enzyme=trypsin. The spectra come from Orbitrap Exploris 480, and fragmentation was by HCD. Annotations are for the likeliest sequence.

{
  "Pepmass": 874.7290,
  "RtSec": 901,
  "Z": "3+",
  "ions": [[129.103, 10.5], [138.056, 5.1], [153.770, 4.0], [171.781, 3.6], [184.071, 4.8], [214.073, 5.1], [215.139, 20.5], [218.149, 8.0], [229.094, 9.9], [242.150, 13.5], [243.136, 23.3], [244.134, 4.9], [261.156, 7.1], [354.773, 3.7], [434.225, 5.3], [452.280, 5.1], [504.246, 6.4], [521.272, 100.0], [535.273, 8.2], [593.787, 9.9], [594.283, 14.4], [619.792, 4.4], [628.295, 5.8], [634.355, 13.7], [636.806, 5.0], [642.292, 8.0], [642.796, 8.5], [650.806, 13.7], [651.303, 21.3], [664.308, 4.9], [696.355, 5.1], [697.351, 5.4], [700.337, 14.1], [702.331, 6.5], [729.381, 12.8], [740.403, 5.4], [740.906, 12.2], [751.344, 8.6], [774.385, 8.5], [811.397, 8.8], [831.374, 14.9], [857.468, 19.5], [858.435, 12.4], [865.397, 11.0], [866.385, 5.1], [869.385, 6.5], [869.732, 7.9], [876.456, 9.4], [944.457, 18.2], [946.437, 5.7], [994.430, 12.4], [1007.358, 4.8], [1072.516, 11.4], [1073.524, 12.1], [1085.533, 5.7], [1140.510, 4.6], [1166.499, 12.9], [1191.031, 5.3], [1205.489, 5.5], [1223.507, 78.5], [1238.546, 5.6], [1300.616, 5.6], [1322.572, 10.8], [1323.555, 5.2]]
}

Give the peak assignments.
218.149 -> y2 +AK | 434.225 -> y4 +TD | 535.273 -> y5 +T | 664.308 -> y6 +E | 751.344 -> y7 +S | 865.397 -> y8 +N | 994.430 -> y9 +E | 1166.499 -> y11 +GD | 1223.507 -> y12 +G | 1322.572 -> y13 +V | 243.136 -> b2 +LE | 702.331 -> b6 | 831.374 -> b7 +E | 944.457 -> b8 +L | 1072.516 -> b9 +Q | 593.787 -> b10^2 +N | 1300.616 -> b11 +N | 650.806 -> b11^2 | 700.337 -> b12^2 +V | 1238.546 -> b23^2 | 129.103 -> y1-H2O | 1205.489 -> y12-H2O | 642.292 -> b11-NH3^2 | 215.139 -> a2 | 229.094 -> int NN | 242.150 -> int LQ | 594.283 -> b10^2 isotope | 642.796 -> b11-NH3^2 isotope | 651.303 -> b11^2 isotope | 1073.524 -> b9 isotope

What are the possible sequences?
LEDSKEELQNNVGGDENSETTDAK - 99%